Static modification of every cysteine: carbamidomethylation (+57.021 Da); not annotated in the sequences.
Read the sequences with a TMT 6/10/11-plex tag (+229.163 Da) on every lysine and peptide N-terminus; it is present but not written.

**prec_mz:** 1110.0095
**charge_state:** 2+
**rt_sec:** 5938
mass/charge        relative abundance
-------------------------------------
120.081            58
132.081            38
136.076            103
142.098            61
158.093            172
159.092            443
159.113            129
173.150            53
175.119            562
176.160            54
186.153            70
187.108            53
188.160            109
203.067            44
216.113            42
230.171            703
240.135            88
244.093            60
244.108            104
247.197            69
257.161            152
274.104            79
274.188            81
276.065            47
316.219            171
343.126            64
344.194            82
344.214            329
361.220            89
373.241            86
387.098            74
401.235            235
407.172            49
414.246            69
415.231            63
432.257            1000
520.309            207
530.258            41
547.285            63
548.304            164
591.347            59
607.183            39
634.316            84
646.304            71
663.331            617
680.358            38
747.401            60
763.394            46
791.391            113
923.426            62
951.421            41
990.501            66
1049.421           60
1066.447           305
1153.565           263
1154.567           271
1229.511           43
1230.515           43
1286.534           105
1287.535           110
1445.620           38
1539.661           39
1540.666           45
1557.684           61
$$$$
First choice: NGFDQCDYGWLSDASVR
How sure: 0.99
PTMs: only the fixed ones
Calculated monoisotopic mass: 2217.9952 Da
Bond coverage: 16 of 16
Protein: Versican core protein (Vcan, Q62059)
Protein's organism: Mus musculus
Observed mass: 2218.004 Da
Fragment assignments: 120.081 imm F; 136.076 imm Y; 158.093 y1-NH3; 159.092 imm W; 159.113 SV-CO internal; 175.119 y1; 187.108 SV internal; 203.067 SD internal; 216.113 GW-CO internal; 230.171 intact tag; 244.093 DQ internal; 244.108 GW internal; 257.161 y2-NH3; 274.104 SDA internal; 274.188 y2; 276.065 CD internal; 316.219 a1; 344.194 y3-NH3; 344.214 b1; 361.220 y3; 373.241 a2; 401.235 b2; 407.172 YGW internal; 414.246 y4-H2O; 415.231 y4-NH3; 432.257 y4; 520.309 a3; 530.258 y5-NH3; 547.285 y5; 548.304 b3; 634.316 y6; 646.304 b4-NH3; 663.331 b4; 747.401 y7; 763.394 a5; 791.391 b5; 923.426 a6; 951.421 b6; 990.501 y9; 1049.421 b7-NH3; 1066.447 b7; 1153.565 y10; 1154.567 y10 iso1; 1229.511 b8; 1230.515 b8 iso1; 1286.534 b9; 1287.535 b9 iso1; 1539.661 y13-NH3; 1540.666 y13-NH3 iso1

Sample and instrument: Sample origin: Mus musculus. Digestion was done with trypsin. The instrument used was Orbitrap Fusion Lumos.